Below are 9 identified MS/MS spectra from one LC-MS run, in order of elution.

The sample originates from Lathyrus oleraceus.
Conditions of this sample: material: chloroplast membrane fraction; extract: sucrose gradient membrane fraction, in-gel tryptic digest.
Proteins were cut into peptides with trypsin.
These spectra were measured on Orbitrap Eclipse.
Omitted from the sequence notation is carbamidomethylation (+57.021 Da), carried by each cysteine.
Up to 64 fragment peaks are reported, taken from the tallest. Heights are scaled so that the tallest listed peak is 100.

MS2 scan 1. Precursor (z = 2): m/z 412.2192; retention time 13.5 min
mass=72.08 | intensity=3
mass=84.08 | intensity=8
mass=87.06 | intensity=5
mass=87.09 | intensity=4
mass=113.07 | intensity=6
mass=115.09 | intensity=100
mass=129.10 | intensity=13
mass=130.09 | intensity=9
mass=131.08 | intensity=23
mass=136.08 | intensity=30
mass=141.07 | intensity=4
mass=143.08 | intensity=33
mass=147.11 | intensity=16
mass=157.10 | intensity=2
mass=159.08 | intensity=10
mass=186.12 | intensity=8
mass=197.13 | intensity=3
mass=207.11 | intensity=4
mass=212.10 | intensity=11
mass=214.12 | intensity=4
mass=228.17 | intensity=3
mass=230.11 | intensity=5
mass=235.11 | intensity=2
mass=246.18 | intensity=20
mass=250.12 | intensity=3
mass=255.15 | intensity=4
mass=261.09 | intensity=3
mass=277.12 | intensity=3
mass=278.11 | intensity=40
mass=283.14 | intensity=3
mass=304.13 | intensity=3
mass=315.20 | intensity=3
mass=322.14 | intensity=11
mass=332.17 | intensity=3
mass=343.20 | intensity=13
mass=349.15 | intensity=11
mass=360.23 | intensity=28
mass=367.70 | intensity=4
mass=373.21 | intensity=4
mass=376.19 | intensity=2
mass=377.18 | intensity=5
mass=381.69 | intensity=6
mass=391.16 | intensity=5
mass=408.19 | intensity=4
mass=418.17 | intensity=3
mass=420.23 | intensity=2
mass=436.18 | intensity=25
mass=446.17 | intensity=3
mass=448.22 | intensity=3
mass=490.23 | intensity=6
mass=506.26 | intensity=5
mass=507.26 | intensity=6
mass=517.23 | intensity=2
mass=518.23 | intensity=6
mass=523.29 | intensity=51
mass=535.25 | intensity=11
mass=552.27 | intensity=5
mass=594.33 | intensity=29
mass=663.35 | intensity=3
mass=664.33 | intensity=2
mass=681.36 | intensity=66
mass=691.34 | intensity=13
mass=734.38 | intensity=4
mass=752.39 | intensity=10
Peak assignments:
147.11,y1
246.18,y2
360.23,y3
523.29,y4
594.33,y5
681.36,y6
752.39,y7
143.08,b2
230.11,b3
129.10,y1-H2O
130.09,y1-NH3
228.17,y2-H2O
343.20,y3-NH3
506.26,y4-NH3
663.35,y6-H2O
664.33,y6-NH3
734.38,y7-H2O
367.70,y7-H2O++
212.10,b3-H2O
283.14,b4-H2O
115.09,a2
131.08,internal AS-CO
141.07,internal AS-H2O
159.08,internal AS
186.12,internal NV-CO
207.11,internal AY-CO
214.12,internal NV
235.11,internal AY
250.12,internal YN-CO
278.11,internal YN
304.13,internal SAY-H2O
322.14,internal SAY
349.15,internal AYN
377.18,internal YNV
436.18,internal SAYN
448.22,internal AYNV
72.08,imm. V
84.08,imm. K-NH3
87.06,imm. N
136.08,imm. Y
Best candidate: AASAYNVK
Probability: 99%
Calculated monoisotopic mass: 822.4236 Da; Precursor error: +0.3 ppm; Matched intensity: 86%; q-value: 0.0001; Source protein: Large ribosomal subunit protein uL15c (RPL15, P31165); Protein's organism: Pisum sativum; Neutral mass: 822.424 Da

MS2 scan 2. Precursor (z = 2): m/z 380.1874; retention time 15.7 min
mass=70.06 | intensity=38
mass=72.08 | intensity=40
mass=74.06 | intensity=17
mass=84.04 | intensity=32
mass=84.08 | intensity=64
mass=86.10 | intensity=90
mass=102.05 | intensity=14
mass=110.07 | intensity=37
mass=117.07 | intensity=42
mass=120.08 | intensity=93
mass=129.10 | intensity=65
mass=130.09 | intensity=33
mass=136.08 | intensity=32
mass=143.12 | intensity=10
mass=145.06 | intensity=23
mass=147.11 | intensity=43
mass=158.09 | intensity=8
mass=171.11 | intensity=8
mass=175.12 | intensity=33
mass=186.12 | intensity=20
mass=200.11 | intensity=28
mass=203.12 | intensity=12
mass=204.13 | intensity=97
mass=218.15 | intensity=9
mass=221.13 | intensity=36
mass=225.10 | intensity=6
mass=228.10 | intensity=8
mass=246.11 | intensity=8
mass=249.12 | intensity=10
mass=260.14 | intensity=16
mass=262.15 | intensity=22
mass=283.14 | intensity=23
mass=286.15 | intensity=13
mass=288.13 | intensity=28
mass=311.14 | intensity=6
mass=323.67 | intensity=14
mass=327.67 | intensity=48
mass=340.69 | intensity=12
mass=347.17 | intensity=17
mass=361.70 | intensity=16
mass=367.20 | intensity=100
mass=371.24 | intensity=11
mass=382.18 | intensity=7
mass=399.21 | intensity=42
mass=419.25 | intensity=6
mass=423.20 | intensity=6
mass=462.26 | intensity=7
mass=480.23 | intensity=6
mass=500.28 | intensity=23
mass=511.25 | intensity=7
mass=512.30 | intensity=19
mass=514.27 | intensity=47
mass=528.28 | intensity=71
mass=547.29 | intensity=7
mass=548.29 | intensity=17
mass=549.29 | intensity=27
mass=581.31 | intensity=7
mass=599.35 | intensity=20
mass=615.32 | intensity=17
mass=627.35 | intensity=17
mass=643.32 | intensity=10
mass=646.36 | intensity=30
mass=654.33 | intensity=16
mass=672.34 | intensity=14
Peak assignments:
147.11,y1
204.13,y2
367.20,y3
514.27,y4
615.32,y5
672.34,y6
145.06,b2
246.11,b3
129.10,y1-H2O
130.09,y1-NH3
186.12,y2-H2O
249.12,y4-NH3++
654.33,y6-H2O
327.67,y6-H2O++
228.10,b3-H2O
117.07,a2
74.06,imm. T
84.08,imm. K-NH3
120.08,imm. F
136.08,imm. Y
Best candidate: SGTFYGK
Probability: 99%
Calculated monoisotopic mass: 758.3599 Da; Precursor error: +0.5 ppm; Matched intensity: 47%; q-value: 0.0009; Source protein: Ribulose bisphosphate carboxylase/oxygenase activase, chloroplastic (KIW84_021309, A0A9D4Y8Q1); Protein's organism: Pisum sativum; Neutral mass: 758.360 Da

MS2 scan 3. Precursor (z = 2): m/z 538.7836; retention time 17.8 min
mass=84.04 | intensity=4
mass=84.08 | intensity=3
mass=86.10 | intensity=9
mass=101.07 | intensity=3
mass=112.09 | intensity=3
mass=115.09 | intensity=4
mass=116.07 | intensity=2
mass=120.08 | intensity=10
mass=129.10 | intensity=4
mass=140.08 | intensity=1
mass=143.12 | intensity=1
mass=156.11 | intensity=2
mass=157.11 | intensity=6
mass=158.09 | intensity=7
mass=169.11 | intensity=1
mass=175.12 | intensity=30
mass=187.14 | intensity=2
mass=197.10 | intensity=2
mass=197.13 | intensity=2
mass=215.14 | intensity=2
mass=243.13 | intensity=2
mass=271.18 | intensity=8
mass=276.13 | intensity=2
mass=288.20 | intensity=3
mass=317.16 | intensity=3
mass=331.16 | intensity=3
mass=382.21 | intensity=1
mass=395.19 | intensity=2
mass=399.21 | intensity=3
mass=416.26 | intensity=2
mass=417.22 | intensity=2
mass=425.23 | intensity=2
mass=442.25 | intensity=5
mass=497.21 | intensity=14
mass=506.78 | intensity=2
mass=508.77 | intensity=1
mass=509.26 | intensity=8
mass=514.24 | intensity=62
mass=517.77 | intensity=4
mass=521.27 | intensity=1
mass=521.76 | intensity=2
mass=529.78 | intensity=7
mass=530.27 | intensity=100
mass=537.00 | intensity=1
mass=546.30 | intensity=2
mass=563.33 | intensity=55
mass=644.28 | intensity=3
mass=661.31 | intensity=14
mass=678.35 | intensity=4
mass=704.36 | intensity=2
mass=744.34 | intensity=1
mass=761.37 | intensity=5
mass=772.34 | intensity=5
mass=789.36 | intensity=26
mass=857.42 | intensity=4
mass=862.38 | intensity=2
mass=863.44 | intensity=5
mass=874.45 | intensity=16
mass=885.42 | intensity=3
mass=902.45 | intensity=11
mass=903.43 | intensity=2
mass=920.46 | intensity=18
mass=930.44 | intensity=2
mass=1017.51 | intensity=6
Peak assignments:
175.12,y1
288.20,y2
563.33,y4
863.44,y7
920.46,y8
399.21,b4
514.24,b5
661.31,b6
331.16,b6++
789.36,b7
395.19,b7++
902.45,b8
157.11,y1-H2O
158.09,y1-NH3
271.18,y2-NH3
546.30,y4-NH3
903.43,y8-NH3
197.10,b2-NH3
497.21,b5-NH3
644.28,b6-NH3
772.34,b7-NH3
885.42,b8-NH3
761.37,a7
874.45,a8
529.78,precursor-H2O++
530.27,precursor-NH3++
276.13,internal FQ
84.04,imm. Q-NH3
86.10,imm. L/I
101.07,imm. Q
112.09,imm. R-NH3
120.08,imm. F
Best candidate: RGGQDFQIR
Probability: 99%
Calculated monoisotopic mass: 1075.5523 Da; Precursor error: +0.3 ppm; Matched intensity: 84%; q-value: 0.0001; Source protein: PDZ domain-containing protein (KIW84_075429, A0A9D4VWN6); Protein's organism: Pisum sativum; Neutral mass: 1075.553 Da

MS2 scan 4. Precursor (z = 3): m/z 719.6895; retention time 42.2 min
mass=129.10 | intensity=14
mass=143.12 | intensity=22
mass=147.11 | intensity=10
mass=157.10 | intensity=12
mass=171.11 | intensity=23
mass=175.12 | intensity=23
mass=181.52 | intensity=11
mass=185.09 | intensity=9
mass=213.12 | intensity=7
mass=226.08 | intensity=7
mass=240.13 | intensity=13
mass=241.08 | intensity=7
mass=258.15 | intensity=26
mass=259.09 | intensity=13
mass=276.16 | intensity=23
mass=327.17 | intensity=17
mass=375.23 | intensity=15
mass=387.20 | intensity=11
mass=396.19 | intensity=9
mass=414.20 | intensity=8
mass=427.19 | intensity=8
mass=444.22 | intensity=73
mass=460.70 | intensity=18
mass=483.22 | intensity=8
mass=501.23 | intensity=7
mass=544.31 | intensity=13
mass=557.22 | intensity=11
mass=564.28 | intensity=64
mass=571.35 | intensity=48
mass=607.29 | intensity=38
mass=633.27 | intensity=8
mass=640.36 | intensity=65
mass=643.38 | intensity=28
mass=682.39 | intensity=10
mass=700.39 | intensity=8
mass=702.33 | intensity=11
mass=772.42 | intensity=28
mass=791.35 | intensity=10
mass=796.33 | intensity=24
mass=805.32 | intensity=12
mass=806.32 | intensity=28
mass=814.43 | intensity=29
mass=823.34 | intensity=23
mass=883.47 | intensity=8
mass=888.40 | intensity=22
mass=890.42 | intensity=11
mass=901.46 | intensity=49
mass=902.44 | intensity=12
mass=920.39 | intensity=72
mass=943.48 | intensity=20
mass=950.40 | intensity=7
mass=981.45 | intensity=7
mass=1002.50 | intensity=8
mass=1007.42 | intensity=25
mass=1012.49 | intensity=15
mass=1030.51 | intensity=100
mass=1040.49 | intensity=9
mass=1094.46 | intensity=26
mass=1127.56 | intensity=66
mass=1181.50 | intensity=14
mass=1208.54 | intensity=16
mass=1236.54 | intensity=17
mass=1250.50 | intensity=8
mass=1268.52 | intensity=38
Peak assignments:
147.11,y1
276.16,y2
375.23,y3
571.35,y5
700.39,y6
814.43,y7
943.48,y8
544.31,b6
643.38,b7
772.42,b8
901.46,b9
1030.51,b10
1127.56,b11
564.28,b11++
129.10,y1-H2O
258.15,y2-H2O
1012.49,b10-H2O
557.22,internal PSENE
Best candidate: KASLGSVEEEPSENEPVVEK
Probability: 99%
Calculated monoisotopic mass: 2156.0485 Da; Precursor error: -0.8 ppm; Matched intensity: 40%; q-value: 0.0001; Source protein: Fructokinase-like 2 (KIW84_023860, A0A9D4YIK8); Protein's organism: Pisum sativum; Neutral mass: 2156.047 Da

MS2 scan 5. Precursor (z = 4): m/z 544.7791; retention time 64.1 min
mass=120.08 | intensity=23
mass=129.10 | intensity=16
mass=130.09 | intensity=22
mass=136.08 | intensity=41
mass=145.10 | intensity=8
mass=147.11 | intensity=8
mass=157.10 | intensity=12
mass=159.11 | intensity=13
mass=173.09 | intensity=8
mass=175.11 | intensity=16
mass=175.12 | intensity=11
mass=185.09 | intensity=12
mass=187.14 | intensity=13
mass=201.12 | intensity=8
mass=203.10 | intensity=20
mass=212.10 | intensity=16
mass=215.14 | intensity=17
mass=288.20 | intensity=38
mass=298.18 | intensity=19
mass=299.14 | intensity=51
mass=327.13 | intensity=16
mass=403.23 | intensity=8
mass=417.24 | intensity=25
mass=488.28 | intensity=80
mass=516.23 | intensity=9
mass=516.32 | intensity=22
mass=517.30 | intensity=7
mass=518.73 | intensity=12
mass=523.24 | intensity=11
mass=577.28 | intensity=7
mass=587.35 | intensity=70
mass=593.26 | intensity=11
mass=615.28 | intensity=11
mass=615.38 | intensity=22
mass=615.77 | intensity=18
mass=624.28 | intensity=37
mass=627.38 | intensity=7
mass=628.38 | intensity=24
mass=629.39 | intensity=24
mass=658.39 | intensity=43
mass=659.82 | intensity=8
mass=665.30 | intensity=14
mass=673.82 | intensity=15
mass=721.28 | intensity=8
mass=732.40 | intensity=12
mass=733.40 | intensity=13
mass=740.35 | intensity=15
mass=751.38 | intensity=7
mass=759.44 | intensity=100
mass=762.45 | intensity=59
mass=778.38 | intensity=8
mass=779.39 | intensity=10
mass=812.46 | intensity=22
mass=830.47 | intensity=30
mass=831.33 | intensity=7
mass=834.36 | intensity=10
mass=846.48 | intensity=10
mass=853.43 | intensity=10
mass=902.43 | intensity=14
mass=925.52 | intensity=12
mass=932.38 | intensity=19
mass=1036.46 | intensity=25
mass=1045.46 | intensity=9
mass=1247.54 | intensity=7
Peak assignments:
175.12,y1
288.20,y2
417.24,y3
488.28,y4
587.35,y5
658.39,y6
759.44,y7
830.47,y8
203.10,b2
1036.46,b9
518.73,b9++
624.28,b11++
673.82,b12++
812.46,y8-H2O
185.09,b2-H2O
298.18,b3-H2O
615.28,b11-H2O++
615.77,b11-NH3++
665.30,b12-NH3++
175.11,a2
145.10,internal AT-CO
173.09,internal AT
187.14,internal TI-CO
212.10,internal PN
215.14,internal TI
Best candidate: TTITM[Oxidation]DKNDPNVATAVAELR
Probability: 99%
Calculated monoisotopic mass: 2175.0841 Da; Precursor error: +1.4 ppm; Matched intensity: 53%; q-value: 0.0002; Source protein: Photosystem II repair protein PSB27-H1, chloroplastic (KIW84_070972, A0A9D4VHL1); Protein's organism: Pisum sativum; Neutral mass: 2175.087 Da

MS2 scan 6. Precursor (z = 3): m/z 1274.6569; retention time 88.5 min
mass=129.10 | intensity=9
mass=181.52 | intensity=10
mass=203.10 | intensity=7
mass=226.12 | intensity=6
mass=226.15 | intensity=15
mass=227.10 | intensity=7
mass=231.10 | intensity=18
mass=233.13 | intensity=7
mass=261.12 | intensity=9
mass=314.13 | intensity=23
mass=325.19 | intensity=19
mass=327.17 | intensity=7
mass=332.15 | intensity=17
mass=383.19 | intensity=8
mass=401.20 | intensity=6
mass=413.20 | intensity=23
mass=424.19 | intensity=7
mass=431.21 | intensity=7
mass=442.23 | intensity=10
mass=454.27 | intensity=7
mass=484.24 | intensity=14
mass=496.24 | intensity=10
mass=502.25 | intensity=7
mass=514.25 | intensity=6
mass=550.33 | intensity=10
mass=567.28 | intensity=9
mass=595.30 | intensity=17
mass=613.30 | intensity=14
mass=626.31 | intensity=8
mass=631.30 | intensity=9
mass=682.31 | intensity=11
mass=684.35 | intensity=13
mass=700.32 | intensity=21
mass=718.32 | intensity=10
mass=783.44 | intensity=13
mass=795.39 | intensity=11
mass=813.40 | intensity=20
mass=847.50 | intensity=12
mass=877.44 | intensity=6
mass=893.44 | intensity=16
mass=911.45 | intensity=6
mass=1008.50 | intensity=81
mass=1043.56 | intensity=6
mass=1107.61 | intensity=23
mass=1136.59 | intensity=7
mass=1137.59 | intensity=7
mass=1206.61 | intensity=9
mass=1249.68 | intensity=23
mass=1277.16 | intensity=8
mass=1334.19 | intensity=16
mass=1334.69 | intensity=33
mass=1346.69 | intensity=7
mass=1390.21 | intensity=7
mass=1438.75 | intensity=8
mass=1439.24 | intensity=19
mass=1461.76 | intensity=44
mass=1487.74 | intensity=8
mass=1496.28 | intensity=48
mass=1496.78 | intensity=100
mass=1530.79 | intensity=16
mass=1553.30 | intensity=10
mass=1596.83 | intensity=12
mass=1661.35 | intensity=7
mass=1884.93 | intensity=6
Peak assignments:
442.23,y4
626.31,y6
911.45,y9
1008.50,y10
1136.59,y11
1249.68,y12
1461.76,y14
1884.93,y17
1334.19,y24++
1496.28,y27++
231.10,b2
332.15,b3
431.21,b4
502.25,b5
631.30,b6
718.32,b7
226.12,y2-H2O
227.10,y2-NH3
327.17,y3-H2O
893.44,y9-H2O
1346.69,y13-H2O
1438.75,y26-H2O++
1439.24,y26-NH3++
314.13,b3-H2O
413.20,b4-H2O
484.24,b5-H2O
700.32,b7-H2O
813.40,b8-H2O
1334.69,b24-H2O++
203.10,a2
226.15,internal PK
233.13,internal PY-CO
261.12,internal PY
325.19,internal PVQ
383.19,internal PPTS
401.20,internal ETVA
424.19,internal YPY
454.27,internal PDLK
550.33,internal PVQPK
567.28,internal PPTSPS
1137.59,y11 M+1
1496.78,y27++ M+1
Best candidate: TETVAESIPVQPKPLSPYPYYPDLKPPTSPSPTQP
Probability: 90%
Calculated monoisotopic mass: 3820.9451 Da; Precursor error: +1.0 ppm; Matched intensity: 75%; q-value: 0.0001; Source protein: Rhodanese-like domain-containing protein 4 (KIW84_045442, A0A9D5ARR1); Protein's organism: Pisum sativum; Neutral mass: 3820.949 Da

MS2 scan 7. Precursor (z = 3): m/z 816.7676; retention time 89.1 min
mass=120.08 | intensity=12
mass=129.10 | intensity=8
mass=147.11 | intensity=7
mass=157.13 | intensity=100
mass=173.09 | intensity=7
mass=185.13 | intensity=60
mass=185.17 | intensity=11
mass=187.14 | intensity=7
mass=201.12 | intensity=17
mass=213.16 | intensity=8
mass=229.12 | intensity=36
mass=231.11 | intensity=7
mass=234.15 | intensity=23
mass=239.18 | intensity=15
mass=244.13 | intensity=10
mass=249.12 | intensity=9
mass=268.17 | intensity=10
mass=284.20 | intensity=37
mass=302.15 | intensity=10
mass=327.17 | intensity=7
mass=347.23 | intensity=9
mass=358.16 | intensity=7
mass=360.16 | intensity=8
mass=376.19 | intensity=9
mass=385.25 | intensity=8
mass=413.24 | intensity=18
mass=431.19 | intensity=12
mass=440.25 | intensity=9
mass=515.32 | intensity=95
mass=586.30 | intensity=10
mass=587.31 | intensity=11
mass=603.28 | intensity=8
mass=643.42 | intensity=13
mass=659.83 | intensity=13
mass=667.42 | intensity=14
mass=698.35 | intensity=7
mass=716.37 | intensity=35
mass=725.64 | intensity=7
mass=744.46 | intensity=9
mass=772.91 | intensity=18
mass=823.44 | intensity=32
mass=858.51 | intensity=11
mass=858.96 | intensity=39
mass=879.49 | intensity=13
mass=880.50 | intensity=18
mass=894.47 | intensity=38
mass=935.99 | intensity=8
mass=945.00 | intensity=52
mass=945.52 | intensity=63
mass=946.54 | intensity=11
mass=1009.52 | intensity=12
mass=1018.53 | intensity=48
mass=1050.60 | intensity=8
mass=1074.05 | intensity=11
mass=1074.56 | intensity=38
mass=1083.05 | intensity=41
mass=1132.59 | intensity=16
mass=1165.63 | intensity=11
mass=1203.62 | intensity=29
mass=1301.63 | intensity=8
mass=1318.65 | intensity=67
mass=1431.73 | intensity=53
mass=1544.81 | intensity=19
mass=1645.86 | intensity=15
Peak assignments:
147.11,y1
234.15,y2
347.23,y3
515.32,y5
643.42,y6
744.46,y7
858.51,y8
1203.62,y11
1318.65,y12
659.83,y12++
1431.73,y13
716.37,y13++
1544.81,y14
772.91,y14++
1645.86,y15
823.44,y15++
858.96,y16++
894.47,y17++
945.00,y18++
1018.53,y19++
1083.05,y20++
1132.59,y21++
185.13,b2
284.20,b3
413.24,b4
129.10,y1-H2O
201.12,y4-NH3++
1301.63,y12-NH3
935.99,y18-H2O++
1009.52,y19-H2O++
1074.05,y20-H2O++
157.13,a2
385.25,a4
173.09,internal TA
185.17,internal LV-CO
213.16,internal LV
229.12,internal VE
231.11,internal FT-H2O
244.13,internal TAA
249.12,internal FT
358.16,internal LDE
376.19,internal VEF
120.08,imm. F
Best candidate: ALVEFTAATLLDEESNTKPALSK
Probability: 99%
Calculated monoisotopic mass: 2447.2795 Da; Precursor error: +0.6 ppm; Matched intensity: 79%; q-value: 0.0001; Source protein: AB hydrolase-1 domain-containing protein (KIW84_052192, A0A9D4WPN5); Protein's organism: Pisum sativum; Neutral mass: 2447.281 Da

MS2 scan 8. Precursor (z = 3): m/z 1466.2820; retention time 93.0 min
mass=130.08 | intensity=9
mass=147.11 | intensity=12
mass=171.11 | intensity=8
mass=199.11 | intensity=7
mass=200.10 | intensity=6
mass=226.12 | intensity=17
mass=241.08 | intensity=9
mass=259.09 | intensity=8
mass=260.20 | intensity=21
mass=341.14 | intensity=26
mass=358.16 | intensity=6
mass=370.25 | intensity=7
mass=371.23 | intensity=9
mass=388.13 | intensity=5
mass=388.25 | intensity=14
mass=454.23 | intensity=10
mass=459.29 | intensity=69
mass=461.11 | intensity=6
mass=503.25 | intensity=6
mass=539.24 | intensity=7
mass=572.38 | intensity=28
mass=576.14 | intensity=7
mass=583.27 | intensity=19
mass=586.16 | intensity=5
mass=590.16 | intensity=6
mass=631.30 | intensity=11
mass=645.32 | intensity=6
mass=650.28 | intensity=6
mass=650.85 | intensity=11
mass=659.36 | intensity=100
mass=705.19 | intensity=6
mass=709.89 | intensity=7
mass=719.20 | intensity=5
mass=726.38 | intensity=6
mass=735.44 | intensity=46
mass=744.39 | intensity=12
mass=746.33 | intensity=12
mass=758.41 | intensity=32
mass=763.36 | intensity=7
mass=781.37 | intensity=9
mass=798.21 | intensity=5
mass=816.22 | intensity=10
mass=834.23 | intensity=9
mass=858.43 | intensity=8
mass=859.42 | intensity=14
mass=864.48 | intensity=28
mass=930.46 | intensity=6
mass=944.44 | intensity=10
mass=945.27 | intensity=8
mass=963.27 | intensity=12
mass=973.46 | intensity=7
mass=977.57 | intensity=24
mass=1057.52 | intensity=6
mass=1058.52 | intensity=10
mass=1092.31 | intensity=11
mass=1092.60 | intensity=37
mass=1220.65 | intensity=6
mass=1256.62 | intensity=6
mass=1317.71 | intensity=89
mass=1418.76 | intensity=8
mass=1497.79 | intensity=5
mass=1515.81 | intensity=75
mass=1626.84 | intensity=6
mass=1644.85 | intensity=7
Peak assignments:
147.11,y1
260.20,y2
388.25,y3
459.29,y4
572.38,y5
735.44,y6
864.48,y7
977.57,y8
1092.60,y9
1220.65,y10
1317.71,y11
659.36,y11++
1418.76,y12
709.89,y12++
1515.81,y13
758.41,y13++
1644.85,y14
503.25,b5
631.30,b6
744.39,b7
858.43,b8
973.46,b9
130.08,y1-NH3
370.25,y3-H2O
371.23,y3-NH3
650.85,y11-NH3++
1497.79,y13-H2O
1626.84,y14-H2O
726.38,b7-H2O
171.11,internal PT-CO
199.11,internal PT
200.10,internal AQ
226.12,internal PQ
241.08,internal EE-H2O
259.09,internal EE
341.14,internal PQD
358.16,internal VEE
388.13,internal EEE
454.23,internal PQDL
461.11,internal DDDD
539.24,internal PTPQD
583.27,internal PQDLE
746.33,internal PQDLEY
Best candidate: VSSTQQLNDDDDDVEEDDDDDEEEEPTPQDLEYIAQIK
Probability: 99%
Calculated monoisotopic mass: 4395.8158 Da; Precursor error: +1.9 ppm; Matched intensity: 84%; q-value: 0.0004; Source protein: Ycf3-interacting protein 1 (KIW84_043333, A0A9D4XDN6); Protein's organism: Pisum sativum; Neutral mass: 4395.824 Da

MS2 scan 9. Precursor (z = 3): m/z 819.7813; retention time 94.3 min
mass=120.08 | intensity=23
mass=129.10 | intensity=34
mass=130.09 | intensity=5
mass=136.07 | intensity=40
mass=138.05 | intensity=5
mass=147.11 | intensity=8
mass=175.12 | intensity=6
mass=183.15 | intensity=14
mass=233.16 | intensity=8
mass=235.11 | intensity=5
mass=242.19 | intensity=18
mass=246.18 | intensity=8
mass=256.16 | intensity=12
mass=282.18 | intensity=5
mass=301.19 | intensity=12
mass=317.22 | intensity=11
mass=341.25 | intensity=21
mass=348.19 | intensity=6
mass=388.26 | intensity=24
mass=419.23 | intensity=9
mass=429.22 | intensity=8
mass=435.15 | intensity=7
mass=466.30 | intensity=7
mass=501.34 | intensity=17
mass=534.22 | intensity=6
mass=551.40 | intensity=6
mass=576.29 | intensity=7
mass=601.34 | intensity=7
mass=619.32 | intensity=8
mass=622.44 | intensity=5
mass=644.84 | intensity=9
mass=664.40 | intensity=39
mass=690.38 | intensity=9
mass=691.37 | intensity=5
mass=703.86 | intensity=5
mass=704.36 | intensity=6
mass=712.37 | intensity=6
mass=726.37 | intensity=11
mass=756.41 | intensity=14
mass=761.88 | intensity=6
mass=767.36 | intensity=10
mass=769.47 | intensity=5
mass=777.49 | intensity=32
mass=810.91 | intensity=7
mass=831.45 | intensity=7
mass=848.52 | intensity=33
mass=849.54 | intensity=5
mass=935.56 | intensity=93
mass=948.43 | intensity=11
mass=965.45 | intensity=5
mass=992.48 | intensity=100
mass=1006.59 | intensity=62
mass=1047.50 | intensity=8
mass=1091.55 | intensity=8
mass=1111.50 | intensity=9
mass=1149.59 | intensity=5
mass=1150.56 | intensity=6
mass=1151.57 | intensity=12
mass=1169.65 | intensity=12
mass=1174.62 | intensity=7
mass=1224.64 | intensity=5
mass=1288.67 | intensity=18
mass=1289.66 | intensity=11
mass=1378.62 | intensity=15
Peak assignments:
147.11,y1
246.18,y2
317.22,y3
388.26,y4
501.34,y5
664.40,y6
777.49,y7
848.52,y8
935.56,y9
1006.59,y10
1169.65,y11
242.19,b2
341.25,b3
551.40,b5
769.47,b7
1174.62,b12
1288.67,b13
644.84,b13++
726.37,b14++
761.88,b15++
129.10,y1-H2O
130.09,y1-NH3
235.11,internal YA
256.16,internal IAA
282.18,internal PIA
348.19,internal ALY
419.23,internal YIAA
429.22,internal PIAM[Oxidation]
120.08,imm. F
136.07,imm. Y
Best candidate: IKVPIAM[Oxidation]FGGSGNYASALYIAAVK
Probability: 99%
Calculated monoisotopic mass: 2456.3138 Da; Precursor error: +3.4 ppm; Matched intensity: 62%; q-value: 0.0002; Source protein: ATP synthase subunit O, mitochondrial (KIW84_055786, A0A9D5AKD5); Protein's organism: Pisum sativum; Neutral mass: 2456.322 Da